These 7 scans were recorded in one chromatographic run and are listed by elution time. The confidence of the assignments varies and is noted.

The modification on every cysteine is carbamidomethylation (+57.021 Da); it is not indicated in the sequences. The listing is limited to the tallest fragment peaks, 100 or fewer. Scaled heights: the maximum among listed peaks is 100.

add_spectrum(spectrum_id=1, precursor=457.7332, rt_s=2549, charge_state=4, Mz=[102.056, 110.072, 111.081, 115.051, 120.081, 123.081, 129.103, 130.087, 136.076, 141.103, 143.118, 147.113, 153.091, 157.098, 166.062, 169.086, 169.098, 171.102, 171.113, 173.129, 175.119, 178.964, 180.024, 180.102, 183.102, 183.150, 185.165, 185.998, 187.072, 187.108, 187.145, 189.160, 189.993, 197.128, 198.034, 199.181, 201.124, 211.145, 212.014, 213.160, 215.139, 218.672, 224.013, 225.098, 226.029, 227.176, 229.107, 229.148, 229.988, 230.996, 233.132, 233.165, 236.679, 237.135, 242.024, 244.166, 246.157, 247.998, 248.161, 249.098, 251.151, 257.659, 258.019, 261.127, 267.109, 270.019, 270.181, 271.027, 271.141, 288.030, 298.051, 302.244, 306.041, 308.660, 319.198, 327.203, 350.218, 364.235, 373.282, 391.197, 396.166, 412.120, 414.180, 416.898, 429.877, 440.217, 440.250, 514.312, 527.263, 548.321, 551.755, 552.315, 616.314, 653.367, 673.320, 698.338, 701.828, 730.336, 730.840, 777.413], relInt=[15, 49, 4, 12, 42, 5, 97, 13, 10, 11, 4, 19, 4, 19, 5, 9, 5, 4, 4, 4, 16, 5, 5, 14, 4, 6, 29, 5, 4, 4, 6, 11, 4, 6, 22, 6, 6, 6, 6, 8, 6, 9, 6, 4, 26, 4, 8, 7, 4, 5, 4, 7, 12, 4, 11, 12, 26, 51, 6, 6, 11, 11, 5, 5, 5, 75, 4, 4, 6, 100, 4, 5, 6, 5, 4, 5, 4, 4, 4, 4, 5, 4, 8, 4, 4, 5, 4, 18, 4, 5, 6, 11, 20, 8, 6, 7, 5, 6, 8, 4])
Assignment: GVIVDK[GG]DFSHPQM[Oxidation]PK 99%
PTMs: a diglycine remnant of ubiquitin on K6 and oxidation on M13 | Formula: C80H126N22O25S | Calculated mass: 1826.8985 Da | Error: +2.8 ppm | Matched intensity: 29% | Residues the ladder does not order: G1-V2, D5-K6, D7-H10, P11-Q12
Matched peaks: 147.113 (y_1); 244.166 (y_2); 391.197 (y_3); 616.314 (y_5); 308.660 (y_5++); 551.755 (y_9++); 730.336 (y_11++); 157.098 (b_2); 270.181 (b_3); 130.087 (y_1-NH3); 327.203 (y_3-CH4SO); 552.315 (y_5-CH4SO); 698.338 (y_11-CH4SO++); 129.103 (a_2); 110.072 (immonium H); 120.081 (immonium F); 730.840 (y_11++ 13C)

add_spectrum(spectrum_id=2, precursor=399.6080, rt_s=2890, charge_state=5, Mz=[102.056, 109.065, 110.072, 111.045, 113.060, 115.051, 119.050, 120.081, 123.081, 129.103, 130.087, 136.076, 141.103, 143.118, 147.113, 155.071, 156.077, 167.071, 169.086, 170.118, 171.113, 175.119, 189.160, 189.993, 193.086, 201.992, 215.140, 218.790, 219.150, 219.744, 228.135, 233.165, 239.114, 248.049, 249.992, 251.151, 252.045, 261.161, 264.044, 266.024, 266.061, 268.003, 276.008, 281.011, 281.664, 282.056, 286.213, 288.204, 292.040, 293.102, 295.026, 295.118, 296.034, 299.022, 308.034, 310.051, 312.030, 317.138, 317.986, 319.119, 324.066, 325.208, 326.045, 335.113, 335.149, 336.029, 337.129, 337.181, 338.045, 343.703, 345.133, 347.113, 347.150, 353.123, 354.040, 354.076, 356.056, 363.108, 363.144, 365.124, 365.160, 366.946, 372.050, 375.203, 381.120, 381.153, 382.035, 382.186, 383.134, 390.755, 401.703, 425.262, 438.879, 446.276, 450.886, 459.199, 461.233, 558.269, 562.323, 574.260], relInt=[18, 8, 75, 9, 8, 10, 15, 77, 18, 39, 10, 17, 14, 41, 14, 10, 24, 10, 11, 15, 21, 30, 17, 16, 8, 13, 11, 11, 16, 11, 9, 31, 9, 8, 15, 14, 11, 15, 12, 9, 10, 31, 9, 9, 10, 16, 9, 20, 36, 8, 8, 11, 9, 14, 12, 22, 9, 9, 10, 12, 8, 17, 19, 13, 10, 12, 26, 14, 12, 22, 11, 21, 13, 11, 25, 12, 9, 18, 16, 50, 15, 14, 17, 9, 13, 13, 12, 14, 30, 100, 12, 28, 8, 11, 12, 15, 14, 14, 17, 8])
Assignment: IFVGGIK[GG]EDTEEHHLR 55%; alternatively LFVGGIK[GG]EDTEEHHLR 35%
The sequence fits with Ile and with Leu.
Matched peaks (top candidate): 175.119 (y_1); 288.204 (y_2); 425.262 (y_3); 562.323 (y_4); 281.664 (y_4++); 461.233 (y_7++); 261.161 (b_2); 337.181 (y_5-H2O++); 401.703 (y_6-H2O++); 574.260 (y_9-H2O++); 233.165 (a_2); 228.135 (int(GGI)); 102.056 (immonium E); 110.072 (immonium H); 120.081 (immonium F)

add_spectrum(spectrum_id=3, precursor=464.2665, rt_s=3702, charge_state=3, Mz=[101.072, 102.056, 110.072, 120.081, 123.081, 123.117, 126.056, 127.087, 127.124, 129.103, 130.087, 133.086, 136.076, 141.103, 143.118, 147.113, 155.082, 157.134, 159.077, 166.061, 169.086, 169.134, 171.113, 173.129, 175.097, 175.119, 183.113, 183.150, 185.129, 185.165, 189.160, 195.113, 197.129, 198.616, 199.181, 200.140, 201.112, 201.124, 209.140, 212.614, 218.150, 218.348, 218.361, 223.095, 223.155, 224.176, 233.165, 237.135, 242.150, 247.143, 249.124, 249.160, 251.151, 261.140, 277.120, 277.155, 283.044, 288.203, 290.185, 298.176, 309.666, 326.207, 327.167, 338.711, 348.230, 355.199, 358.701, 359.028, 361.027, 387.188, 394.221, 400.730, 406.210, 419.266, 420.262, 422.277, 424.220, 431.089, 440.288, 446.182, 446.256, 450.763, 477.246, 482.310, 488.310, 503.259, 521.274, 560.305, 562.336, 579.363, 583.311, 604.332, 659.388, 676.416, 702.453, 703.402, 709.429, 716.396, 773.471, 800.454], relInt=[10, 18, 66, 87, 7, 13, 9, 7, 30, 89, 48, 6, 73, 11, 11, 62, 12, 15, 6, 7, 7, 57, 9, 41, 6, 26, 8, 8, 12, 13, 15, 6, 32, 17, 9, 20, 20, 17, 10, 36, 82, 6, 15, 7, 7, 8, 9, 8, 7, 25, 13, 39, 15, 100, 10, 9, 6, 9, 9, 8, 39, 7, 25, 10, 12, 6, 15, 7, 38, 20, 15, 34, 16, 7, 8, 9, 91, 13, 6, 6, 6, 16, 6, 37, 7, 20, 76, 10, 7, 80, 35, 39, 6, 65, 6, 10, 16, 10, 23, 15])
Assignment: TPAGPPPPPPPPLR 99%
PTMs: none | Formula: C66H103N17O16 | Calculated mass: 1389.7769 Da | Error: +0.6 ppm | Matched intensity: 23% | Residues the ladder does not order: T1-G4
Matched peaks: 175.119 (y_1); 288.203 (y_2); 482.310 (y_4); 579.363 (y_5); 290.185 (y_5++); 676.416 (y_6); 338.711 (y_6++); 773.471 (y_7); 327.167 (b_4); 424.220 (b_5); 521.274 (b_6); 562.336 (y_5-NH3); 659.388 (y_6-NH3); 406.210 (b_5-H2O); 503.259 (b_6-H2O); 171.113 (a_2); 242.150 (a_3)

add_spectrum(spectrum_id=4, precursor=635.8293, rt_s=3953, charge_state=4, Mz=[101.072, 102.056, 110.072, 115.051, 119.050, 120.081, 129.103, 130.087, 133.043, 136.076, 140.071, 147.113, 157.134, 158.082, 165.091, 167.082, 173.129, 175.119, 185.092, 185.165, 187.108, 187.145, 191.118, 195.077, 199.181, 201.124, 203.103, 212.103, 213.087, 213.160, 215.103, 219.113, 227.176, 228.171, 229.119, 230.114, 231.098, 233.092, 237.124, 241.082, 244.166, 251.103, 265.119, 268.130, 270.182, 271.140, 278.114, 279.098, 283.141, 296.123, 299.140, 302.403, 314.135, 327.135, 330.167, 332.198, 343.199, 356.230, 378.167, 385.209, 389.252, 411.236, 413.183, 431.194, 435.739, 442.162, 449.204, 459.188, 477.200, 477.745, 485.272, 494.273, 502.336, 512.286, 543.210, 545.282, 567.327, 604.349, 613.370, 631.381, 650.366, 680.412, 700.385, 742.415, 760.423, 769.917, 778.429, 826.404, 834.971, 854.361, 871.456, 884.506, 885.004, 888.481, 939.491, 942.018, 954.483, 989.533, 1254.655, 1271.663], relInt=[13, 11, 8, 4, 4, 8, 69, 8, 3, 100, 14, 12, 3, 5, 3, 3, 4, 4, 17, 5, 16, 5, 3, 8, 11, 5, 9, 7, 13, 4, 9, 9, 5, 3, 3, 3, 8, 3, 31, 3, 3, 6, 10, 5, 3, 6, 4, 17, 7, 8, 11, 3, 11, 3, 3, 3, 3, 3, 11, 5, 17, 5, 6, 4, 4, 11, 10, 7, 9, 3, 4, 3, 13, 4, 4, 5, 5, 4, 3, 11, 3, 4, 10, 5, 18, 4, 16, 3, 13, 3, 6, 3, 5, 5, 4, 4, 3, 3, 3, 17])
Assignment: ETTYYDVLGVKPNATQEELK[GG]K 99%
PTMs: a diglycine remnant of ubiquitin on K20 | Formula: C112H178N28O39 | Calculated mass: 2539.2806 Da | Error: +2.9 ppm | Matched intensity: 71% | Residues the ladder does not order: E1-T2, T3-Y5, G9-V10, P12-A14
Matched peaks: 147.113 (y_1); 389.252 (y_2); 502.336 (y_3); 631.381 (y_4); 760.423 (y_5); 888.481 (y_6); 989.533 (y_7); 1271.663 (y_10); 700.385 (y_11++); 778.429 (y_13++); 834.971 (y_14++); 884.506 (y_15++); 942.018 (y_16++); 231.098 (b_2); 129.103 (y_1-H2O); 130.087 (y_1-NH3); 613.370 (y_4-H2O); 742.415 (y_5-H2O); 871.456 (y_6-NH3); 435.739 (y_6-H2O++); 769.917 (y_13-NH3++); 213.087 (b_2-H2O); 314.135 (b_3-H2O); 477.200 (b_4-H2O); 854.361 (b_7-H2O); 102.056 (a_1); 203.103 (a_2); 185.165 (int(VL-CO)); 187.108 (int(DV-CO)); 212.103 (int(PN)); 213.160 (int(VL)); 215.103 (int(DV)); 228.171 (int(VK)); 230.114 (int(TQ)); 237.124 (int(TY-CO)); 251.103 (int(YD-CO)); 265.119 (int(TY)); 270.182 (int(VLG)); 279.098 (int(YD)); 283.141 (int(PNA)); 299.140 (int(YY-CO)); 327.135 (int(YY)); 356.230 (int(LK[GG])); 378.167 (int(YDV)); 385.209 (int(DVLG)); 411.236 (int(KPNA)); 442.162 (int(YYD)); 485.272 (int(ELK[GG])); 543.210 (int(TYYD)); 101.072 (immonium Q); 136.076 (immonium Y); 885.004 (y_15++ 13C)

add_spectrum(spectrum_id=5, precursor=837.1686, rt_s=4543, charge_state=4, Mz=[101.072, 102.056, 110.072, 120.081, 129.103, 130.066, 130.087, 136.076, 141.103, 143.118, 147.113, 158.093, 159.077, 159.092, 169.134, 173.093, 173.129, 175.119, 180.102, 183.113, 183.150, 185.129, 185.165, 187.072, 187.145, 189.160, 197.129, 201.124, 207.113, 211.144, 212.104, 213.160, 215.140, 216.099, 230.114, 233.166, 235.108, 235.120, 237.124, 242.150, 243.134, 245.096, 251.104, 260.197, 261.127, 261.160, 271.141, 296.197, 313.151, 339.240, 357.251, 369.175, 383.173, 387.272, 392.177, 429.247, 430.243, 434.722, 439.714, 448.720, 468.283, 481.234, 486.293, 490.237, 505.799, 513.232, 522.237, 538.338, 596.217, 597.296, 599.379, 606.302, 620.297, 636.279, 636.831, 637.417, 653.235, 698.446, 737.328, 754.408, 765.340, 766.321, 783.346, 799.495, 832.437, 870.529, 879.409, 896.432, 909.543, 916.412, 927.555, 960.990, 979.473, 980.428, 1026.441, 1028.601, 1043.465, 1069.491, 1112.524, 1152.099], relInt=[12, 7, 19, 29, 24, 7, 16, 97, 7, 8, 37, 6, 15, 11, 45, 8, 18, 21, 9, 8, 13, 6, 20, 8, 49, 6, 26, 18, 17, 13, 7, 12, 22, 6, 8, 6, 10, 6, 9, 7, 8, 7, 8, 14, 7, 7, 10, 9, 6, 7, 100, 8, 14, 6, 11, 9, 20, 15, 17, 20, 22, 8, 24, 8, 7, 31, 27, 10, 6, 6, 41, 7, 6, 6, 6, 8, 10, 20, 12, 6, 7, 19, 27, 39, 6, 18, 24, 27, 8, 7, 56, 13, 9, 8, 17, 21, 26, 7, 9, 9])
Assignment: QAM[Oxidation]HEGLLM[Oxidation]PVVK[GG]SEGGEDYTGATVIEPLK 90%
PTMs: oxidation on M3, oxidation on M9 and a diglycine remnant of ubiquitin on K13 | Formula: C144H233N37O50S2 | Calculated mass: 3344.6268 Da | Error: +5.5 ppm | Matched intensity: 75% | Residues the ladder does not order: Q1-L7, P10-V11, V12-Y20
Matched peaks: 147.113 (y_1); 260.197 (y_2); 357.251 (y_3); 486.293 (y_4); 599.379 (y_5); 698.446 (y_6); 799.495 (y_7); 870.529 (y_8); 927.555 (y_9); 1028.601 (y_10); 1152.099 (y_21++); 783.346 (b_7); 392.177 (b_7++); 896.432 (b_8); 448.720 (b_8++); 1043.465 (b_9); 522.237 (b_9++); 620.297 (b_11++); 129.103 (y_1-H2O); 130.087 (y_1-NH3); 339.240 (y_3-H2O); 468.283 (y_4-H2O); 909.543 (y_9-H2O); 505.799 (y_10-H2O++); 596.217 (b_5-NH3); 653.235 (b_6-NH3); 765.340 (b_7-H2O); 766.321 (b_7-NH3); 383.173 (b_7-H2O++); 832.437 (b_8-CH4SO); 879.409 (b_8-NH3); 439.714 (b_8-H2O++); 979.473 (b_9-CH4SO); 1026.441 (b_9-NH3); 513.232 (b_9-H2O++); 1069.491 (b_19-NH3++); 101.072 (a_1); 159.077 (int(TG)); 169.134 (int(PV-CO)); 173.093 (int(AT)); 173.129 (int(TV-CO)); 183.113 (int(TV-H2O)); 183.150 (int(PL-CO)); 185.165 (int(VI-CO)); 187.072 (int(EG)); 197.129 (int(PV)); 201.124 (int(TV)); 211.144 (int(PL)); 212.104 (int(TGA-H2O)); 213.160 (int(VI)); 215.140 (int(IE-CO)); 230.114 (int(TGA)); 243.134 (int(IE)); 245.096 (int(M[Oxidation]P)); 261.127 (int(LM[Oxidation])); 296.197 (int(PVV)); 429.247 (int(VK[GG]S)); 538.338 (int(PVVK[GG])); 754.408 (int(PVVK[GG]SE)); 102.056 (immonium E); 110.072 (immonium H); 136.076 (immonium Y)

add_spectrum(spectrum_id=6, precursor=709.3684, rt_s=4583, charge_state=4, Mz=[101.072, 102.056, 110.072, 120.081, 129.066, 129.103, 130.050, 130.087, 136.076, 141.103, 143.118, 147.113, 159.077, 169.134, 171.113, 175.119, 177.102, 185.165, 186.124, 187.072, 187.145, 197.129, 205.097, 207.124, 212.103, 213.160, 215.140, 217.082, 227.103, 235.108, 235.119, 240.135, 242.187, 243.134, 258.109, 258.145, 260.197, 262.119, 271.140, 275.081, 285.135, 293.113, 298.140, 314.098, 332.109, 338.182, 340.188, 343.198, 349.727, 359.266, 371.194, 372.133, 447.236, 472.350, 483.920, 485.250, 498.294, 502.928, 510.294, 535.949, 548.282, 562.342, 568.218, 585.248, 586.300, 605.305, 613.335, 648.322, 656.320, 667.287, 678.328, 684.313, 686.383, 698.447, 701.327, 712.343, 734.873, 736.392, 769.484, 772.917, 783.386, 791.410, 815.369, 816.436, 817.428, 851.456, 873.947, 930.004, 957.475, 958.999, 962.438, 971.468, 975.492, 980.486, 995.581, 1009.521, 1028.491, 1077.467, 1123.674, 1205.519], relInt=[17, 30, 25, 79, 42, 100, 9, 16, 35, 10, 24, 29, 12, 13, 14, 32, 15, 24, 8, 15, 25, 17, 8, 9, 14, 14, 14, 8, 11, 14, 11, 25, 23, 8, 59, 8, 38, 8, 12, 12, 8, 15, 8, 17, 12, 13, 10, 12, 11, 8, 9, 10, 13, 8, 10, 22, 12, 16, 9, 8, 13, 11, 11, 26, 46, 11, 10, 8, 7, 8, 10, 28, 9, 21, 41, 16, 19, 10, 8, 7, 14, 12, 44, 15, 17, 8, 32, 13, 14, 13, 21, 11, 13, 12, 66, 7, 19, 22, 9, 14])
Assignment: AGEIK[GG]GFTGIDSEYEKPEAPELVLK 99%
PTMs: a diglycine remnant of ubiquitin on K5 | Formula: C127H200N30O43 | Calculated mass: 2833.4386 Da | Error: +2.1 ppm | Matched intensity: 47% | Residues the ladder does not order: A1-G2, G6-F7, E13-E15, P17-E18, P20-E21
Matched peaks: 147.113 (y_1); 260.197 (y_2); 359.266 (y_3); 472.350 (y_4); 698.447 (y_6); 349.727 (y_6++); 769.484 (y_7); 995.581 (y_9); 498.294 (y_9++); 1123.674 (y_10); 562.342 (y_10++); 772.917 (y_13++); 816.436 (y_14++); 873.947 (y_15++); 958.999 (y_17++); 1009.521 (y_18++); 129.066 (b_2); 258.109 (b_3); 371.194 (b_4); 613.335 (b_5); 817.428 (b_7); 975.492 (b_9); 129.103 (y_1-H2O); 130.087 (y_1-NH3); 242.187 (y_2-H2O); 957.475 (b_9-H2O); 101.072 (a_2); 343.198 (a_4); 298.140 (int(PEA)); 314.098 (int(DSE-H2O)); 332.109 (int(DSE)); 340.188 (int(PEL)); 447.236 (int(K[GG]GF)); 548.282 (int(K[GG]GFT)); 102.056 (immonium E); 120.081 (immonium F); 136.076 (immonium Y)

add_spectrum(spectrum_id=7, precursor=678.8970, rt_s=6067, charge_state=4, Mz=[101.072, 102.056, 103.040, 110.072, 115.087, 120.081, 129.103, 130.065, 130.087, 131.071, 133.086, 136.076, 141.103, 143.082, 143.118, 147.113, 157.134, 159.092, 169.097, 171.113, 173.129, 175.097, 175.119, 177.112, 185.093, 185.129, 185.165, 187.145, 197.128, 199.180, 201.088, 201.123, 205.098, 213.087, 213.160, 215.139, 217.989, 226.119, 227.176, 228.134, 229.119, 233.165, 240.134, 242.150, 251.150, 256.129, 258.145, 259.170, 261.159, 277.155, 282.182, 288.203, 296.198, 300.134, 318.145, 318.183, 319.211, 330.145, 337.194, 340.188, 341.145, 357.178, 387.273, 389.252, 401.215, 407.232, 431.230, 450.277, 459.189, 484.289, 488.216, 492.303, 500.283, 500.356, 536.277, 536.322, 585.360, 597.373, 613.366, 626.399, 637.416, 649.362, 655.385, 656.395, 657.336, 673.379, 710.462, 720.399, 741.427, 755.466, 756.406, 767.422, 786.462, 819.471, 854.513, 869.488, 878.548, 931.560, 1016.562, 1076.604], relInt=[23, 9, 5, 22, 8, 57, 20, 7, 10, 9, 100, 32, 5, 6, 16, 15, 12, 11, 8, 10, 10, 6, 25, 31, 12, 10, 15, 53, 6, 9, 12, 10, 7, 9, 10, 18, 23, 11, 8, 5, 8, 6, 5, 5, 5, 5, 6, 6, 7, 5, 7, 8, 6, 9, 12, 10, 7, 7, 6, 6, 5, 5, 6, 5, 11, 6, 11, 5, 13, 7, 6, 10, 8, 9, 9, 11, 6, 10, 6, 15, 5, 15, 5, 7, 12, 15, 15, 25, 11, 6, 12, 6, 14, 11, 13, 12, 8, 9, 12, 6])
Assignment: IAGK[GG]IIPAIATTTATVSGLVALEM[Oxidation]IK 90%
PTMs: a diglycine remnant of ubiquitin on K4 and oxidation on M24 | Formula: C121H214N30O37S | Calculated mass: 2711.5507 Da | Error: +3.0 ppm | Matched intensity: 18% | Residues the ladder does not order: I1-A2, P7-A8, I9-V16, S17-L19, M24-I25
Matched peaks: 147.113 (y_1); 407.232 (y_3); 536.277 (y_4); 649.362 (y_5); 720.399 (y_6); 819.471 (y_7); 1076.604 (y_10); 185.129 (b_2); 242.150 (b_3); 484.289 (b_4); 597.373 (b_5); 710.462 (b_6); 878.548 (b_8); 129.103 (y_1-H2O); 130.087 (y_1-NH3); 585.360 (y_5-CH4SO); 656.395 (y_6-CH4SO); 755.466 (y_7-CH4SO); 157.134 (a_2); 102.056 (immonium E)

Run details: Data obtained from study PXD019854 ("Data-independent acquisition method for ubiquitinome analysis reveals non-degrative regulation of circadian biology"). Organism(s): Homo sapiens. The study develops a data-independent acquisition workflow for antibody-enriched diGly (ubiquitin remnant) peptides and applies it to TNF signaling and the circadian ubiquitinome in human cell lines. Conditions of this sample: strain: U2OS; material: cells; treatment: MG132 (proteasome inhibitor); dose: 10 µM; time: 4 h; medium: DMEM with 10% fetal bovine serum; extract: diGly (K-ε-GG) antibody enrichment; fraction: pool P2. Digestion: trypsin. The instrument in this experiment was Q Exactive; ions were fragmented by HCD.